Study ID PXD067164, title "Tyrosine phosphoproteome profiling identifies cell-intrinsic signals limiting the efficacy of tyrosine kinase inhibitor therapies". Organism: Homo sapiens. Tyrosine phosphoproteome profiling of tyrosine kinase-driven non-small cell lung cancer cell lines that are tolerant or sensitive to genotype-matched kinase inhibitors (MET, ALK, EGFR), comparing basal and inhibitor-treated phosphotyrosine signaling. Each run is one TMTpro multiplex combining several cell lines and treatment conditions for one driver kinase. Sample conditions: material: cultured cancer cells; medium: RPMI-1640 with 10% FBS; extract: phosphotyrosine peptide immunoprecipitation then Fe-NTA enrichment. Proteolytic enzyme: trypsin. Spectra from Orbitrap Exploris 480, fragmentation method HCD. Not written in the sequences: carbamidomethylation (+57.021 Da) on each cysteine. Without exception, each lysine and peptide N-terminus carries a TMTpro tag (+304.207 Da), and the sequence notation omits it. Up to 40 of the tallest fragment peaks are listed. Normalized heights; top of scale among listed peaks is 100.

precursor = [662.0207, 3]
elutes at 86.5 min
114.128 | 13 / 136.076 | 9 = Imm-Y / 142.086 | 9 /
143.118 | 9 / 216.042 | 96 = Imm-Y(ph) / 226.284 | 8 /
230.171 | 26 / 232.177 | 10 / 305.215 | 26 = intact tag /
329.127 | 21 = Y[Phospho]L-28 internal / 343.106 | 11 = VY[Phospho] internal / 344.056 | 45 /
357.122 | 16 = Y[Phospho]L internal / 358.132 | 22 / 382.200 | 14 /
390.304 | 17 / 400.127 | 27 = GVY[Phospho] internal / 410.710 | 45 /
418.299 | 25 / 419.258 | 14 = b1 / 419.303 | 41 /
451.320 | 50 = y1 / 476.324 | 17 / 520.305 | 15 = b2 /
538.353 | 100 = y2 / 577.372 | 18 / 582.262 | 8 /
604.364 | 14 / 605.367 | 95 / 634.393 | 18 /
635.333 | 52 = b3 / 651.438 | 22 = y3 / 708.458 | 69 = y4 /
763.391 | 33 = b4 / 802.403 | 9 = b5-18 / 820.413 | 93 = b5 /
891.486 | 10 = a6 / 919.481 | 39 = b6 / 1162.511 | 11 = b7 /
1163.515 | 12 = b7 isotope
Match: NTDQGVY[Phospho]LGLSK with an M+1 precursor 0.99
Modifications: phosphorylation on Y7
Formula: C72[13C]14H142N17[15N]4O29P
Monoisotopic mass: 1982.0371 Da
Organism: Homo sapiens
Measured neutral mass: 1983.040 Da (M+1 peak)